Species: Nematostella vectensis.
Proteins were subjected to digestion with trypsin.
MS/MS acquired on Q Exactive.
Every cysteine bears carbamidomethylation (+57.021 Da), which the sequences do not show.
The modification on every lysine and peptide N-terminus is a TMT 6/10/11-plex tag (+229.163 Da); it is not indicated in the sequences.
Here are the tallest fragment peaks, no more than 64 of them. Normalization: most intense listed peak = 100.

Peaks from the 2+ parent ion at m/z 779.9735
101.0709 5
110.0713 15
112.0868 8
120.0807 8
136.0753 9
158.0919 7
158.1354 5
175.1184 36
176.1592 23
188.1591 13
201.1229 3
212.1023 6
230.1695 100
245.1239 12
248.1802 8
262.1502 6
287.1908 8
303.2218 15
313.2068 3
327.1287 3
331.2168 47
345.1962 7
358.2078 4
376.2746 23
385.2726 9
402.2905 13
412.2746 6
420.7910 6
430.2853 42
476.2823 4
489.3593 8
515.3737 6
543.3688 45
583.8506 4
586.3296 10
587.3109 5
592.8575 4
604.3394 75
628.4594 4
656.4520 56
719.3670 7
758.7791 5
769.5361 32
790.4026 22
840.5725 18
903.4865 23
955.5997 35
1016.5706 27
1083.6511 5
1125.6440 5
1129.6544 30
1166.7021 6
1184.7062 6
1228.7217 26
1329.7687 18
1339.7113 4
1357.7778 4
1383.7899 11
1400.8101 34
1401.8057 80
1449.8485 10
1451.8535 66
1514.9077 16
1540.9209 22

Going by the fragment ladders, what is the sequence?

With a charge of 2+, the precursor at m/z 779.9735 amounts to 1557.932 Da as a neutral molecule.

y series, read from the C-terminus, starting from water plus a proton (19.018):
y1 175.1184: +156.1006 = R
y2 262.1502: +87.0318 = S
y4 476.2823: +214.1321 = a gap that fits L/I + T (order open)
y5 604.3394: +128.0571 = Q
y6 719.3670: +115.0276 = D
y7 790.4026: +71.0356 = A
y8 903.4865: +113.0839 = L/I
y9 1016.5706: +113.0841 = L/I
y10 1129.6544: +113.0838 = L/I
y11 1228.7217: +99.0673 = V
Difference between MH+ and the last y ion: 330.22 = T with the terminal +229.16

b-ion ladder, read starting at the N-terminus, from a single proton (1.007):
b1 331.2168: +330.2095 = T with the terminal +229.16
b2 430.2853: +99.0685 = V
b3 543.3688: +113.0835 = L/I
b4 656.4520: +113.0832 = L/I
b5 769.5361: +113.0841 = L/I
b6 840.5725: +71.0364 = A
b7 955.5997: +115.0272 = D
b8 1083.6511: +128.0514 = Q
b9 1184.7062: +101.0551 = T
From the last b ion to the whole peptide (MH+ - H2O): 356.22 = residues not identified by this step

From b 1184.7062, y 262.1502 and the neutral mass: 113.09 = L/I

The matching sequence is TVLLLADQTISR, which has a calculated mass of 1557.929 Da. Note that the steps do not separate L from I.

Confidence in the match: 99%
Peak identities:
tag ion	230.1695
y5	604.3394
b4	656.4520
b1	331.2168
b3	543.3688
b2	430.2853
y1	175.1184
b7	955.5997
b5	769.5361
y10	1129.6544
y9	1016.5706
y11	1228.7217
y8	903.4865
y7	790.4026
b6	840.5725
a1	303.2218
a2	402.2905
y2-NH3	245.1239
y5-H2O	586.3296
immonium R-NH3	112.0868
y6	719.3670
y1-NH3	158.0919
b2-H2O	412.2746
y2	262.1502
a3	515.3737
b9	1184.7062
b9-H2O	1166.7021
b8	1083.6511
immonium Q	101.0709
y5-NH3	587.3109
y4	476.2823
y3-NH3	358.2078
a4	628.4594
int. IS	201.1229